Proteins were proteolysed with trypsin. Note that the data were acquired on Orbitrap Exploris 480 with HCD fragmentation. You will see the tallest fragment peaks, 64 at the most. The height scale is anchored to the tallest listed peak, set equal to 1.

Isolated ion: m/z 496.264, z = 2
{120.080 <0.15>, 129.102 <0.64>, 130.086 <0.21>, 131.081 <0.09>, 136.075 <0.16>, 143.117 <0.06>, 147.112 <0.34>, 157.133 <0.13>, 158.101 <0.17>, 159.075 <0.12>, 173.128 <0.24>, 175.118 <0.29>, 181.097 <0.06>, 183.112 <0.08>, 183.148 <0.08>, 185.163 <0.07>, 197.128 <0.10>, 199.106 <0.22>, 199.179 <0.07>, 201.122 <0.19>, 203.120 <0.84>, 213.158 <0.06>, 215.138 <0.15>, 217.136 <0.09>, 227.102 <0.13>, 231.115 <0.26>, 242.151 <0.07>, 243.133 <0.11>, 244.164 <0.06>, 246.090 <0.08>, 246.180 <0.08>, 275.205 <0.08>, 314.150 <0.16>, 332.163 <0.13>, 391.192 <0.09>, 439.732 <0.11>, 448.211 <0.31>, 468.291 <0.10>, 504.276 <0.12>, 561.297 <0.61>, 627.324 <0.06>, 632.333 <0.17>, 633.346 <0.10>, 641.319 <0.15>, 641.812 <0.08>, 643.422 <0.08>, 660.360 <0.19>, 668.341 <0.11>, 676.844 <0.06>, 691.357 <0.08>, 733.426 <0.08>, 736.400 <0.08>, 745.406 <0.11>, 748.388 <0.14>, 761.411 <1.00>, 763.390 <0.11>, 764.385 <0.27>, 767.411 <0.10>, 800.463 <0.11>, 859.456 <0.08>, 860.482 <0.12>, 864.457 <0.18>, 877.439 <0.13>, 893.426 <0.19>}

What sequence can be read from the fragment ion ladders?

Since the precursor at m/z 496.264 has charge 2+, its neutral mass is 990.513 Da.

The y-ion series, read from the C-terminus, with a start of 19.018 (water plus a proton):
y1 175.118: +156.100 = R
y3 391.192: +216.074 = a gap (could be D + T, or E + S, in either order)
y4 448.211: +57.019 = G
y5 561.297: +113.086 = L/I
y6 660.360: +99.063 = V
y7 761.411: +101.051 = T
y8 860.482: +99.071 = V
Remainder from the last y ion to MH+: 131.04 = M

With a proton (1.007) as the starting point, the b ladder from the N-terminus reads:
b2 231.115: +230.108 = a gap (could be E + T, or M + V, in either order)
b3 332.163: +101.048 = T

Sequence with mass gaps: MVTVLG[216.074 Da]R. Mass does not tell L from I, so L stands for either.

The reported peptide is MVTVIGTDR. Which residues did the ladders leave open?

- TD: calculated 216.075, observed 216.074
Calculated mass 990.517 Da; observed 990.513 Da.

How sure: confident, 99%
Matched peaks:
761.411  y7
203.120  a2
561.297  y5
448.211  y4
175.118  y1
231.115  b2
660.360  y6
314.150  b3-H2O
332.163  b3
860.482  y8
391.192  y3